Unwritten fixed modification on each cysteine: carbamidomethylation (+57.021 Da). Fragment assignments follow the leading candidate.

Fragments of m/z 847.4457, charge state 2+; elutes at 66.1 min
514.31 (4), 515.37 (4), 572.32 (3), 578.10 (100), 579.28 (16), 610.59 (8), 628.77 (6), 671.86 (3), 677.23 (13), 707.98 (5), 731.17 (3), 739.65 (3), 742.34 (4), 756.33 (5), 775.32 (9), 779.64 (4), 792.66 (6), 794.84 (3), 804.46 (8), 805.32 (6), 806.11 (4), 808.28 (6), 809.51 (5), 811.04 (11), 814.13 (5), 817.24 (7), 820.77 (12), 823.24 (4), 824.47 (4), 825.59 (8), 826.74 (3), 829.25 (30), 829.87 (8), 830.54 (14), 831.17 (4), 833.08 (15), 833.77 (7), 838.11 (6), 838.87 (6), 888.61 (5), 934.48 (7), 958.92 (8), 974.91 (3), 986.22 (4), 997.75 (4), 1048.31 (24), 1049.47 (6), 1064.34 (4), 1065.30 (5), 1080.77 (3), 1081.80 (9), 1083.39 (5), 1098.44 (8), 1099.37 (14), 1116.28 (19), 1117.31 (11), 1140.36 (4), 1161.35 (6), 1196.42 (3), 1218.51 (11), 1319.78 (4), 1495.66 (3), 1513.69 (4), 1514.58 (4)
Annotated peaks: y4 at 578.10, y4 isotope at 579.28, y5 at 677.23, b7-H2O at 742.34, y8 at 1048.31, y8 isotope at 1049.47, b10-H2O at 1098.44, b10-NH3 at 1099.37, b10 at 1116.28, b10 isotope at 1117.31, y9 at 1161.35, b11-NH3 at 1196.42, y10 at 1218.51, b13-H2O at 1495.66, b13 at 1513.69, b13 isotope at 1514.58
Assignment: FNLTGLNEQVPHYR(+6)
Confidence: 99%
Modified residues: a heavy SILAC label on R14
Chemical formula: C70[13C]6H114N22O22
Mass error: +5.3 ppm
Matched intensity: 45%
Backbone bonds with an ion: 6 of 13
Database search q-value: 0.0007
Measured neutral mass: 1692.877 Da
Residues the ladder does not order: F1-T4, N7-Q9, P11-Y13

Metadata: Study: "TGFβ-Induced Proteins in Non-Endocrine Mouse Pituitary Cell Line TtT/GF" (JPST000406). The sample analysed here came from Mus musculus. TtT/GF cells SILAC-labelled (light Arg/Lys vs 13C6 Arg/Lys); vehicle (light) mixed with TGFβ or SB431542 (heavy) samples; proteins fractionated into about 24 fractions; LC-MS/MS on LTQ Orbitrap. Experimental condition: strain: TtT/GF; material: cultured cells; silac mix: vehicle (light) and SB431542 TGFβ receptor I inhibitor (heavy); fraction: fraction 14. Digestion: trypsin. The experiment used LTQ Orbitrap as its mass spectrometer. Expect fragment mass errors of up to 0.5 m/z.